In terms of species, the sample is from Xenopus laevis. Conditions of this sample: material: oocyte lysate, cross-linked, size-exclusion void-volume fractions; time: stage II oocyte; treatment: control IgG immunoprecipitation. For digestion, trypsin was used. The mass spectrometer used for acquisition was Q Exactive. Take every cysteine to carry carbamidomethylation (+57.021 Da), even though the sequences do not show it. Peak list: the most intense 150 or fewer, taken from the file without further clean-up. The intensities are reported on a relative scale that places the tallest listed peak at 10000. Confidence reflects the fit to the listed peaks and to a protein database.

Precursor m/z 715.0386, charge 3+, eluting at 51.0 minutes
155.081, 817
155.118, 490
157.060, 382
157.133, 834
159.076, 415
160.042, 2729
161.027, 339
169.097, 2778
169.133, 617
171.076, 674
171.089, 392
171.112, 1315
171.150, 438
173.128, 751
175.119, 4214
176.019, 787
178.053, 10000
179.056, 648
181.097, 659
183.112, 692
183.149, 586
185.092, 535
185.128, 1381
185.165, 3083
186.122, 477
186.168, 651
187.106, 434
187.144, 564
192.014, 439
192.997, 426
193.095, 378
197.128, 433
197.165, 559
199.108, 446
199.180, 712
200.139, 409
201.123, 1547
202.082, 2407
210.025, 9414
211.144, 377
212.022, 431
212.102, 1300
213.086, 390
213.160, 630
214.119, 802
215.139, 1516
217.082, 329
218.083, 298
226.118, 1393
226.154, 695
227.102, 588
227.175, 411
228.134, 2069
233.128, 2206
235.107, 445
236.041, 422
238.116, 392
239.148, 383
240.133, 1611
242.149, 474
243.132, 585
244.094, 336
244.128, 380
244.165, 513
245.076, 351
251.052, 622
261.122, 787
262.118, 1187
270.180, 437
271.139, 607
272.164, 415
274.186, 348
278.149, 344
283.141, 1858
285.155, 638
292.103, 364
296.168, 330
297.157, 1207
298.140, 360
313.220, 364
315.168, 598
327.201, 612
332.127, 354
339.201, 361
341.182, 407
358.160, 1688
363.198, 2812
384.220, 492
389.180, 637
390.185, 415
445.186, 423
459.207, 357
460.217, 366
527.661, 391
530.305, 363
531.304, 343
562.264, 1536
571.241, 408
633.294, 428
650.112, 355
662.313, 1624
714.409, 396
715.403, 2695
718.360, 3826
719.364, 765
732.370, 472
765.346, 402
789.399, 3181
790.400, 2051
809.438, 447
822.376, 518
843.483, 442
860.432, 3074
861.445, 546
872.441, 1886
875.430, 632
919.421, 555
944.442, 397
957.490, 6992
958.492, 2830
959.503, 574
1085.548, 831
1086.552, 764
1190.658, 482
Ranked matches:
1) SNFNVAVLNVGAPAAGMNAAVR | near certain, 99%
Mods: none
Molecular formula: C92H151N29O28S
Calculated monoisotopic mass: 2142.1004 Da
Error: -3.0 ppm
Backbone bonds with an ion: 12 of 21
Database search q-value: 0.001
Observed mass: 2142.094 Da
Residues the ladder does not order: S1-N2, F3-V5, L8-V10, G11-A12, G16-M17, N18-A20
What each peak is:
- 175.119: y1
- 274.186: y2
- 530.305: y5
- 718.360: y7
- 789.399: y8
- 860.432: y9
- 957.490: y10
- 1085.548: y12
- 202.082: b2
- 562.264: b5
- 633.294: b6
- 732.370: b7
- 332.127: b3-NH3
- 445.186: b4-H2O
- 226.118: int GAP
- 228.134: int VGA
- 240.133: int APA
- 242.149: int AAV
- 270.180: int VAV
- 271.139: int NVG
- 285.155: int NVA
- 297.157: int GAPA
- 327.201: int VLN
- 384.220: int NVAV
- 719.364: y7 iso1
- 790.400: y8 iso1
- 958.492: y10 iso1
- 959.503: y10 iso2
- 1086.552: y12 iso1